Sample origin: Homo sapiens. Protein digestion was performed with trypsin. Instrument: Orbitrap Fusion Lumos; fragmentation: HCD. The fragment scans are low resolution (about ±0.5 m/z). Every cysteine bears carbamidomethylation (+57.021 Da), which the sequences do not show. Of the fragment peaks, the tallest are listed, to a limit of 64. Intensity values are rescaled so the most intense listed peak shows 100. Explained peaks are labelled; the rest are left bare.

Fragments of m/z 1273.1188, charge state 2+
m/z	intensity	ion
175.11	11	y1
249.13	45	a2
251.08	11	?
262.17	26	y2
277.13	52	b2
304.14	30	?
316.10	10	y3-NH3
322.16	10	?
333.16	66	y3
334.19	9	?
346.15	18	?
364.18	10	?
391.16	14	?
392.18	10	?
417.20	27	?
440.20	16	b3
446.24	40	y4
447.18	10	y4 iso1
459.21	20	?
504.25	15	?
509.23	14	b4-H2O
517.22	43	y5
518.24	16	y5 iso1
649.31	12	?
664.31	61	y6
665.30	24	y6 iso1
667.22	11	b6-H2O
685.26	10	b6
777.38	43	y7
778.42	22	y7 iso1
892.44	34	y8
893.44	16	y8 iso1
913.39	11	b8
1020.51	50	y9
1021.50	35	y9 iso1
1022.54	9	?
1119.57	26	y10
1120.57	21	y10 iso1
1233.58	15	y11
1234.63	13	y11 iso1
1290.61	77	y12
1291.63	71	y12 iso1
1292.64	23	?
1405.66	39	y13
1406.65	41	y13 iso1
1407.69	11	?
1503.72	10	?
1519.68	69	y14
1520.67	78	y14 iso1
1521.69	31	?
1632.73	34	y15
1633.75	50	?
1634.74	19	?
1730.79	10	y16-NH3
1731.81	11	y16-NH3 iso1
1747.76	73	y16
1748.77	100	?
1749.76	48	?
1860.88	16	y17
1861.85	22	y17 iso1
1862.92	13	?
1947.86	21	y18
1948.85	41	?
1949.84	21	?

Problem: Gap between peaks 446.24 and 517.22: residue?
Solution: They sit 70.98 apart, and that matches alanine (A) (residue mass 71.04).

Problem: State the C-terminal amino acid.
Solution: Residue: arginine (R).

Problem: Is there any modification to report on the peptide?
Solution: None.

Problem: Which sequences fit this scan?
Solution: YLYSASIDLNDGNVQDIFALASR
Confidence in the match: fairly confident, 90%